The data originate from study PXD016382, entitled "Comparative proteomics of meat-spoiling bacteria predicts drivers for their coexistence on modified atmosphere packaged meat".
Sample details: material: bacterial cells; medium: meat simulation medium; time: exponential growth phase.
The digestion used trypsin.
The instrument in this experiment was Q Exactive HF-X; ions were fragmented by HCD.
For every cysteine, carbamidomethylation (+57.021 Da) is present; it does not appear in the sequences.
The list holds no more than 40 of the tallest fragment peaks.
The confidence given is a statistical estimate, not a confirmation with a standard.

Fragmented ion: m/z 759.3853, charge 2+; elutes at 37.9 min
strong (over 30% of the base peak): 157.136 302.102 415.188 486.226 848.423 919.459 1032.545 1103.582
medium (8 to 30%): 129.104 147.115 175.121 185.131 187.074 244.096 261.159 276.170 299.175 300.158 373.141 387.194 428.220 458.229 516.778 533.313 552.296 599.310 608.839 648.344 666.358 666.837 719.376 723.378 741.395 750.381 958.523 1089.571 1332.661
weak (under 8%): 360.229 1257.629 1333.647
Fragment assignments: 175.121 -> y1+, 187.074 -> b2+, 276.170 -> y2+, 300.158 -> int(ADI), 302.102 -> b3+, 387.194 -> a4+, 415.188 -> b4+, 458.229 -> a5+, 486.226 -> b5+, 516.778 -> y9++, 533.313 -> y4+, 552.296 -> y10++, 599.310 -> b6+, 608.839 -> y11++, 648.344 -> y5+, 666.358 -> y12++, 719.376 -> y6+, 750.381 -> precursor-H2O++, 848.423 -> y7+, 919.459 -> y8+, 1032.545 -> y9+, 1103.582 -> y10+
Interpretation: DADIAIAEADKETR
Probability correct: 99%
Mods: none | Molecular formula: C62H104N18O26 | Calculated monoisotopic mass: 1516.7369 Da | Precursor mass error: +12.6 ppm | Neutral mass: 1516.756 Da | Stretches of unproven order: D1-A2, K11-E12
Likely also present: AINEMMDRPVVNK [z=2] - 147.115 -> y1+, 185.131 -> b2+, 261.159 -> y2+, 299.175 -> b3+, 360.229 -> y3+, 428.220 -> b4+, 958.523 -> y8+, 1089.571 -> y9+, 1332.661 -> y11+